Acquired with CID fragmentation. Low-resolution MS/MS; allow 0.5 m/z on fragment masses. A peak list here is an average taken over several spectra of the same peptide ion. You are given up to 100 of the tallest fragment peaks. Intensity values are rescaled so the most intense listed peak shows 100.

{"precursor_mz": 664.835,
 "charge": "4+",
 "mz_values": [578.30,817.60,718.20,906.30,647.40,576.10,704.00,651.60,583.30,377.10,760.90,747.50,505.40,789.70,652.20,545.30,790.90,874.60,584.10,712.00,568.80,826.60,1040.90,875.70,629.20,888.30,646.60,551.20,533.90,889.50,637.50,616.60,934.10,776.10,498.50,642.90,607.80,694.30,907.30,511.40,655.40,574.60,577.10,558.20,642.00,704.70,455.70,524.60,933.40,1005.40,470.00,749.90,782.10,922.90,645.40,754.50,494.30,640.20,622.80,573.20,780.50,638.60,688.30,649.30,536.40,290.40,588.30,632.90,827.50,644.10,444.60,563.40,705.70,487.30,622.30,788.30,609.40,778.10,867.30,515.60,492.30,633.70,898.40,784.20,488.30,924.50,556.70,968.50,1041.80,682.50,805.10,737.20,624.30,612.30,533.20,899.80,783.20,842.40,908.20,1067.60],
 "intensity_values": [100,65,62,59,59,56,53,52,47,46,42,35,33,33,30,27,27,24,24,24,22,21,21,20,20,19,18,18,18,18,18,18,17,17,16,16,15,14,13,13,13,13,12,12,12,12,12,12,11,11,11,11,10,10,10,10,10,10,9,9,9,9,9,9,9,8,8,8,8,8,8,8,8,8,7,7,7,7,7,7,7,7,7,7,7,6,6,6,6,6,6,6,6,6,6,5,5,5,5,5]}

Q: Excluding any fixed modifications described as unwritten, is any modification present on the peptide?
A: Nope.

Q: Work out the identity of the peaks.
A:
mz,ion
718.20,b21^3+
906.30,y8
647.40,b12^2+
576.10,y5
704.00,b13^2+ or y6
651.60,b19^3+
583.30,b11^2+
377.10,y3
760.90,b22^3+
747.50,b14^2+
505.40,y4
789.70,b23^3+
826.60,b16^2+
1040.90,b20^2+
888.30,y8-18
533.90,b10^2+
776.10,b15^2+
694.30,b6
907.30,y8 iso1
577.10,y5 iso1
455.70,b8^2+
933.40,b18^2+
1005.40,y9
682.50,y13^2+

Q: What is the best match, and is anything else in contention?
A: {"HVKVETTDGVVQLSGTVDSQAQSDR": "very strong"}

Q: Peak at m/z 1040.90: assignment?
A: m/z 1040.90 represents b20^2+, namely the first 20 residues (HVKVETTDGVVQLSGTVDSQ), charge 2+.

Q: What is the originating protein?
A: Osmotically-inducible protein Y (osmY, P0AFH8), residues 156 to 180.